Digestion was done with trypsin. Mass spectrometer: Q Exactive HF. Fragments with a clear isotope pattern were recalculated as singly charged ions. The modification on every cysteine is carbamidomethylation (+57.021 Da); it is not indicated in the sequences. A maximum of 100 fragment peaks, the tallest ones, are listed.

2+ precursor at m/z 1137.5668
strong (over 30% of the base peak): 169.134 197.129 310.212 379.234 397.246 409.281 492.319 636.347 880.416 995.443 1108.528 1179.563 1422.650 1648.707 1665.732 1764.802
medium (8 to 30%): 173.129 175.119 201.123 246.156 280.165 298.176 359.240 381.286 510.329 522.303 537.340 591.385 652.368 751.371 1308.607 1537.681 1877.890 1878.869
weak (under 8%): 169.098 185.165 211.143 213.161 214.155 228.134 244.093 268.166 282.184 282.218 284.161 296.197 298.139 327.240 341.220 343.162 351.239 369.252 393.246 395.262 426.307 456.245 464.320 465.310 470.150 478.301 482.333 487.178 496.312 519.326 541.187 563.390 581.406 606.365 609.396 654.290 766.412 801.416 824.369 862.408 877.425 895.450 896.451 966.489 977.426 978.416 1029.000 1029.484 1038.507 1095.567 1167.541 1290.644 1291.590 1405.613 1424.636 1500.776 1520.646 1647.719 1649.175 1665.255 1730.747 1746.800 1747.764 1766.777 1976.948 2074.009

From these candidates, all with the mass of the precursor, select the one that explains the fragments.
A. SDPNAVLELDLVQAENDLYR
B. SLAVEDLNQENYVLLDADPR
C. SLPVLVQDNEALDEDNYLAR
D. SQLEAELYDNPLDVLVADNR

Choice C (SLPVLVQDNEALDEDNYLAR).

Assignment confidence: 0.99
Fragment annotation: {"int. PV-CO": 169.13, "a(2)": 173.13, "y(1)": 175.12, "int. VL-CO": 185.17, "int. PV": 197.13, "b(2)": 201.12, "int. LP": 211.14, "int. VL": 213.16, "int. VQ": 228.13, "int. QD": 244.09, "y(2)": 246.16, "b(3)-H2O": 280.17, "b(3)": 298.18, "int. LPV": 310.21, "int. LVQ": 341.22, "int. VQD": 343.16, "y(3)": 359.24, "a(4)": 369.25, "b(4)-H2O": 379.23, "b(4)": 397.25, "int. PVLV": 409.28, "int. LVQD": 456.25, "a(5)": 482.33, "int. QDNE": 487.18, "b(5)-H2O": 492.32, "b(5)": 510.33, "y(4)": 522.30, "int. PVLVQ": 537.34, "a(6)": 581.41, "b(6)-H2O": 591.39, "b(6)": 609.40, "y(5)": 636.35, "int. PVLVQD": 652.37, "y(6)": 751.37, "y(14)-H2O 2+": 824.37, "y(7)-H2O": 862.41, "y(7)": 880.42, "y(8)-H2O": 977.43, "y(8)-NH3": 978.42, "y(8)": 995.44, "y(18)-NH3 2+": 1029.00, "b(10)": 1095.57, "y(9)": 1108.53, "y(10)": 1179.56, "y(11)-NH3": 1291.59, "y(11)": 1308.61, "y(12)-NH3": 1405.61, "y(12)": 1422.65, "y(13)-NH3": 1520.65, "y(13)": 1537.68, "y(14)-H2O": 1647.72, "y(14)-NH3": 1648.71, "y(14)": 1665.73, "y(15)-H2O": 1746.80, "y(15)-NH3": 1747.76, "y(15)": 1764.80, "y(16)": 1877.89, "y(17)": 1976.95, "y(18)": 2074.01}